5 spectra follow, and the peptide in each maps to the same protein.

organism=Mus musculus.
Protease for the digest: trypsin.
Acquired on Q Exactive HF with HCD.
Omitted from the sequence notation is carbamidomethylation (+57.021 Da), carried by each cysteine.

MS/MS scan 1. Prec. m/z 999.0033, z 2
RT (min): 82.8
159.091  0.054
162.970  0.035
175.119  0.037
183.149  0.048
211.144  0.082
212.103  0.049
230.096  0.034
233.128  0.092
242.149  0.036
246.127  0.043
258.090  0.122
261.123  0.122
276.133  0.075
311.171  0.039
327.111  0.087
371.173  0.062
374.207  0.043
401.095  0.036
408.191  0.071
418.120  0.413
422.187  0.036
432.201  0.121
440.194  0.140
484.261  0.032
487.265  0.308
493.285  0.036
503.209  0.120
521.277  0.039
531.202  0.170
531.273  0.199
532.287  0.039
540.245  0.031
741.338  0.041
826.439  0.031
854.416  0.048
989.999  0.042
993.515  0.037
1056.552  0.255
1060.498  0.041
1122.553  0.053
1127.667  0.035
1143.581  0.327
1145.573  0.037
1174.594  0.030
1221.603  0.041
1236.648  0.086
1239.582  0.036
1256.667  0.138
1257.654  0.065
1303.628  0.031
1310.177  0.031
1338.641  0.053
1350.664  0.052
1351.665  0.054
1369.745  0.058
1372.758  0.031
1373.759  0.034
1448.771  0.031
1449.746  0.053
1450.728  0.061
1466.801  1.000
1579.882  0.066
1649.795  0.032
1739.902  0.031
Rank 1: CPCLPLLSPSLLDVPCR - very high
Assignments: 175.119 = y(1); 183.149 = int LP-CO; 211.144 = int LP; 230.096 = a(2); 258.090 = b(2); 371.173 = int PCL; 418.120 = b(3); 432.201 = y(3); 484.261 = int CLPL; 503.209 = a(4); 531.202 = b(4); 531.273 = y(4); 741.338 = b(6); 854.416 = b(7); 989.999 = precursor-H2O(2+); 1056.552 = y(9); 1143.581 = y(10); 1256.667 = y(11); 1369.745 = y(12); 1448.771 = y(13)-H2O; 1466.801 = y(13); 1579.882 = y(14); 1739.902 = y(15)

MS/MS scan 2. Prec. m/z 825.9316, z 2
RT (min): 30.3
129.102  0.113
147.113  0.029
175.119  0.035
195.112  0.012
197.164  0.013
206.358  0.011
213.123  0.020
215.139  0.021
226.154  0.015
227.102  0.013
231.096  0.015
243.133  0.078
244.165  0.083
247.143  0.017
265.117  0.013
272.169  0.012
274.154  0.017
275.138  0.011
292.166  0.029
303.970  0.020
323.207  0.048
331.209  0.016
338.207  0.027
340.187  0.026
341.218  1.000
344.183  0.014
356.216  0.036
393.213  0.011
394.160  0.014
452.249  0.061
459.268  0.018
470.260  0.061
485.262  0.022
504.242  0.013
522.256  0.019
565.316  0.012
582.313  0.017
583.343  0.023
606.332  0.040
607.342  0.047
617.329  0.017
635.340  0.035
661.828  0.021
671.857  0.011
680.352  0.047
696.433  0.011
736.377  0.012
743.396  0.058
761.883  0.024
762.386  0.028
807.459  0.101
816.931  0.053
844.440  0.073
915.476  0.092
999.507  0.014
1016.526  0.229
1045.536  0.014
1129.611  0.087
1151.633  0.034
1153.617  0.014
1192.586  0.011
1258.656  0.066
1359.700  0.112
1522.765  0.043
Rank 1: KYTEITATHFQGVR - very high
Assignments: 175.119 = y(1); 274.154 = b(2)-H2O; 275.138 = b(2)-NH3; 292.166 = b(2); 331.209 = y(3); 344.183 = int TEI; 393.213 = b(3); 394.160 = int YTE; 459.268 = y(4); 504.242 = b(4)-H2O; 522.256 = b(4); 565.316 = y(10)(2+); 606.332 = y(5); 607.342 = a(5); 617.329 = b(5)-H2O; 635.340 = b(5); 680.352 = y(12)(2+); 743.396 = y(6); 761.883 = y(13)(2+); 762.386 = y(13)(2+) M+1; 816.931 = precursor-H2O(2+); 844.440 = y(7); 915.476 = y(8); 999.507 = y(9)-NH3; 1016.526 = y(9); 1045.536 = b(9); 1129.611 = y(10); 1192.586 = b(10); 1258.656 = y(11); 1359.700 = y(12); 1522.765 = y(13)

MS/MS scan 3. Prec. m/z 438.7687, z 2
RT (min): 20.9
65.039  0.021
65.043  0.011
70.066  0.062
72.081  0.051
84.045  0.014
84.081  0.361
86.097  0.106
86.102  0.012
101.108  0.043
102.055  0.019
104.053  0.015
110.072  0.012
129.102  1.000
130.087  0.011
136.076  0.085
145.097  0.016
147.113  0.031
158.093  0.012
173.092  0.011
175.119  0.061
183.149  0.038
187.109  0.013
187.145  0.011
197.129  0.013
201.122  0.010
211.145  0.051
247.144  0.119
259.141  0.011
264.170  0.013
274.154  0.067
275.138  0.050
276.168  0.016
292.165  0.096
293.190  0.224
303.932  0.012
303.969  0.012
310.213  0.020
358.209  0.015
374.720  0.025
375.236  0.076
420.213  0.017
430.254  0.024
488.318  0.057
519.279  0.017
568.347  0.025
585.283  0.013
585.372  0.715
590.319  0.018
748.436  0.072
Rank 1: KYPLVTR - very high
Assignments: 70.066 = imm P; 72.081 = imm V; 84.081 = imm K-NH3; 86.097 = imm L/I; 101.108 = a(1); 136.076 = imm Y; 158.093 = y(1)-NH3; 175.119 = y(1); 183.149 = int PL-CO; 201.122 = int VT; 211.145 = int PL; 259.141 = y(2)-NH3; 264.170 = a(2); 274.154 = b(2)-H2O; 275.138 = b(2)-NH3; 276.168 = y(2); 292.165 = b(2); 293.190 = y(5)(2+); 310.213 = int PLV; 358.209 = y(3)-NH3; 374.720 = y(6)(2+); 375.236 = y(3); 430.254 = precursor-NH3(2+); 488.318 = y(4); 568.347 = y(5)-NH3; 585.372 = y(5); 748.436 = y(6)

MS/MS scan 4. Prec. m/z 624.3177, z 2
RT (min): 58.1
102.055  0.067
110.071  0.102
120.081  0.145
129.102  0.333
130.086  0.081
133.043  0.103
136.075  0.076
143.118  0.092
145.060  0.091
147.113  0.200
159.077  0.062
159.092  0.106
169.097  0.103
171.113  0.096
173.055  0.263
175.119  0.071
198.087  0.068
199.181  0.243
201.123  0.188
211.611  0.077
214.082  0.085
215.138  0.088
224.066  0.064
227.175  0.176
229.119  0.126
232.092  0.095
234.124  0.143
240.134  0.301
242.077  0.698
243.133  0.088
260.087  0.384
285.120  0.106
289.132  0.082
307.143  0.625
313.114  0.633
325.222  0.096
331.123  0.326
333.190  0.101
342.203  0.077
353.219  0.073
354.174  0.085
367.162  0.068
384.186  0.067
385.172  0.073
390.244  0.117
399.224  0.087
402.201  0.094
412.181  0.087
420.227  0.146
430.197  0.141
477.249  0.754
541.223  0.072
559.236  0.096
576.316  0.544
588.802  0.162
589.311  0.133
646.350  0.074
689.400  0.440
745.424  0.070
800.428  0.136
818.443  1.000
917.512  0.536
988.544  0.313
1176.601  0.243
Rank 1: DGSAVEIVGLCK - very high
Assignments: 102.055 = imm E; 129.102 = y(1)-H2O; 130.086 = y(1)-NH3; 133.043 = imm C(cam); 143.118 = int AV-CO; 145.060 = a(2); 147.113 = y(1); 159.077 = int SA; 171.113 = int AV; 173.055 = b(2); 201.123 = int VE-CO; 215.138 = int EI-CO; 229.119 = int VE; 232.092 = a(3); 242.077 = b(3)-H2O; 243.133 = int EI; 260.087 = b(3); 289.132 = y(2)-H2O; 307.143 = y(2); 313.114 = b(4)-H2O; 331.123 = b(4); 342.203 = int VEI; 399.224 = int EIVG; 402.201 = a(5); 412.181 = b(5)-H2O; 420.227 = y(3); 430.197 = b(5); 477.249 = y(4); 541.223 = b(6)-H2O; 559.236 = b(6); 576.316 = y(5); 689.400 = y(6); 800.428 = y(7)-H2O; 818.443 = y(7); 917.512 = y(8); 988.544 = y(9)

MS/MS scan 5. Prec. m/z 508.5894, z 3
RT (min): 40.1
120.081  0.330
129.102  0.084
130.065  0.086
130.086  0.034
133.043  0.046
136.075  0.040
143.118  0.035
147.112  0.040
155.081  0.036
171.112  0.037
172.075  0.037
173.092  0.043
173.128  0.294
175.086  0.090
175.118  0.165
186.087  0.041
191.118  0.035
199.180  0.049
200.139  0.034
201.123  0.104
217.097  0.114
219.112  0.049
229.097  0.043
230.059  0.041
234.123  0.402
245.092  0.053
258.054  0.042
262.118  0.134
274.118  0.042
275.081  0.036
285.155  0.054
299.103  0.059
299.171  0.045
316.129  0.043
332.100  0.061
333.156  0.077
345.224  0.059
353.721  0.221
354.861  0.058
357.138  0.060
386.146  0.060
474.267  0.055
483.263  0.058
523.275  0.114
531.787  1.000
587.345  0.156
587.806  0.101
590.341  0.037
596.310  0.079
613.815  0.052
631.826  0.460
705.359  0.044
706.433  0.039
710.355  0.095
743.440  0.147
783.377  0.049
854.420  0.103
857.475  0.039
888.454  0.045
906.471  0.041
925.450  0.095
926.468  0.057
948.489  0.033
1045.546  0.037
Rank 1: NFAEPGSDVYLRR - very high
Assignments: 120.081 = imm F; 136.075 = imm Y; 155.081 = int PG; 175.118 = y(1); 191.118 = int FA-CO; 219.112 = int FA; 234.123 = a(2); 245.092 = b(2)-NH3; 262.118 = b(2); 316.129 = b(3)-NH3; 333.156 = b(3); 353.721 = y(5)(2+); 357.138 = int PGSD; 483.263 = y(8)(2+); 523.275 = y(9)-NH3(2+); 531.787 = y(9)(2+); 590.341 = y(4)-NH3; 596.310 = y(10)(2+); 631.826 = y(11)(2+); 705.359 = y(12)(2+); 706.433 = y(5); 948.489 = y(8)-NH3; 1045.546 = y(9)-NH3
Likely interfering peptide: CNGVLEGIR (2+, m/z 509.26): 275.081 = b(2); 332.100 = b(3); 345.224 = y(3); 474.267 = y(4); 587.345 = y(5); 743.440 = y(7)

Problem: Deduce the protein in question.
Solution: Glycogen debranching enzyme (Agl, F8VPN4).